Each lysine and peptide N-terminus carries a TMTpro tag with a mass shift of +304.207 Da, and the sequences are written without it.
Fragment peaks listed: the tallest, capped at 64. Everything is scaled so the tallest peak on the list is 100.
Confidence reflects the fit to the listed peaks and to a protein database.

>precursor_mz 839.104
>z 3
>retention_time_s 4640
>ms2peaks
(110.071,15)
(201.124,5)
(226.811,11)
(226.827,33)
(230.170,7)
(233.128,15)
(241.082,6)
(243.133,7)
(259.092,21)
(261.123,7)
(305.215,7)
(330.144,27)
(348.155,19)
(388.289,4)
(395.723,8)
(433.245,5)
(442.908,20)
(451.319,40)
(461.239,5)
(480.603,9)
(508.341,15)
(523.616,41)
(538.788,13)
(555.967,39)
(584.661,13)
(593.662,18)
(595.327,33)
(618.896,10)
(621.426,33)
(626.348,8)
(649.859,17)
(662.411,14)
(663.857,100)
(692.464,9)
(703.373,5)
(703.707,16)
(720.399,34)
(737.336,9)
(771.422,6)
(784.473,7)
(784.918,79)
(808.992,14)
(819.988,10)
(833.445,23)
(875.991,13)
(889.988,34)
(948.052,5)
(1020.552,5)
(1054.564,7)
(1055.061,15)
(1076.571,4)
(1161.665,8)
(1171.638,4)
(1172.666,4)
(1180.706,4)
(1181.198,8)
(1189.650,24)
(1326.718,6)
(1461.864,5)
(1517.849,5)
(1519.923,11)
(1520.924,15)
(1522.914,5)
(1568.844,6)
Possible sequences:
* VRDDANTLHIEPLPYSLEE (confidence 90%)
Modified residues: only the fixed ones; Chemical formula: C105[13C]7H176N26[15N]2O37; Calculated mass: 2514.2927 Da; Explained intensity: 51%; Backbone bonds with an ion: 8 of 18; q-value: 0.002; Neutral mass: 2514.290 Da
Matched peaks:
| m/z | ion |
|---|---|
| 663.86 | b9++ |
| 784.92 | b11++ |
| 889.99 | b13++ |
| 720.40 | b10++ |
| 595.33 | b8++ |
| 330.14 | int. PYS-H2O |
| 1189.65 | b8 |
| 833.45 | b12++ |
| 259.09 | y2-H2O |
| 348.16 | int. PYS |
| 1055.06 | b16-NH3++ |
| 233.13 | int. PY-CO |
| 110.07 | H immonium |
| 538.79 | b7++ |
| 737.34 | y6 |
| 395.72 | b4++ |
| 261.12 | int. PY |
| 243.13 | int. IE |
| 305.22 | cleaved tag |
| 1054.56 | b16-H2O++ |
| 1568.84 | b11 |
| 1326.72 | b9 |
| 461.24 | int. LPYS |
| 201.12 | int. SL |
| 1076.57 | b7 |
| 1171.64 | b8-H2O |

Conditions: Cleavage enzyme: trypsin. Spectrometer: Orbitrap Fusion Lumos.